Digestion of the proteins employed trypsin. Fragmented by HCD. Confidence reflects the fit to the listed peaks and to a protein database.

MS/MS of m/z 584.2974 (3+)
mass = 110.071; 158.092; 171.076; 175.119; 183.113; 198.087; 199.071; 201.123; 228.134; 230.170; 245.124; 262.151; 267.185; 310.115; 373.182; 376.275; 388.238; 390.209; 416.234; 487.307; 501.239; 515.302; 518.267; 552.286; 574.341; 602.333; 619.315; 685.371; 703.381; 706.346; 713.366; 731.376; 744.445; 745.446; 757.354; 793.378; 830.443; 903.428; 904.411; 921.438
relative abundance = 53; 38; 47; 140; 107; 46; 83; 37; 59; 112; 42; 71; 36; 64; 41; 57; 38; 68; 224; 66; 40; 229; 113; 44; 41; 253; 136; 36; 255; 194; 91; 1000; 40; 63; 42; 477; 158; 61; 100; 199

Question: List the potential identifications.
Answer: (tmt)-GEVSEVQSSTQQSR, 0.99

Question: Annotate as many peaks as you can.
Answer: [(158.092, "y1-NH3"), (175.119, "y1"), (228.134, "internal-VQ"), (230.170, "cleaved tag"), (245.124, "y2-NH3"), (262.151, "y2"), (373.182, "y3-NH3"), (388.238, "a2"), (390.209, "y3"), (416.234, "b2"), (487.307, "a3"), (501.239, "y4-NH3"), (515.302, "b3"), (518.267, "y4"), (574.341, "a4"), (602.333, "b4"), (619.315, "y5"), (703.381, "a5"), (706.346, "y6"), (713.366, "b5-H2O"), (731.376, "b5"), (793.378, "y7"), (830.443, "b6"), (903.428, "y8-H2O"), (904.411, "y8-NH3"), (921.438, "y8")]